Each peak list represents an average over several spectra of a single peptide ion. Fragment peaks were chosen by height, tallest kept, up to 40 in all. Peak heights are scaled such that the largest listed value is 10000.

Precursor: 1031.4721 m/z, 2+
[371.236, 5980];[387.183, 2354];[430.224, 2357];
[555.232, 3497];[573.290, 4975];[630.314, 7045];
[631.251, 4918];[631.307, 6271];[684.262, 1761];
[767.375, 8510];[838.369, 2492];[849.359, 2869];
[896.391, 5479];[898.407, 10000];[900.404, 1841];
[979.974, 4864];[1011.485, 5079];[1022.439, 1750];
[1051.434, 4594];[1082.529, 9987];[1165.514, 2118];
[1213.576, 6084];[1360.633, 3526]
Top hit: ASLDADEFMALMHGSDPVR
Conf.: secure
PTMs: none
Formula: C87H136N24O30S2
Matched intensity: 74%
Bonds covered: 10 of 18
Residues the ladder does not order: A1-D4, A5-E7, S15-D16, P17-R19
Peak labels:
* 371.236 = y3
* 573.290 = y5
* 630.314 = y6
* 767.375 = y7
* 898.407 = y8
* 1011.485 = y9
* 1082.529 = y10
* 1213.576 = y11
* 1360.633 = y12
* 838.369 = y15(2+)
* 387.183 = b4
* 849.359 = b8
* 1051.434 = b10
* 555.232 = b6-H2O
* 684.262 = b7-H2O
* 1022.439 = precursor-H2O(2+)

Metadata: The sample is from Zea mays. Method used for fragmentation: CID.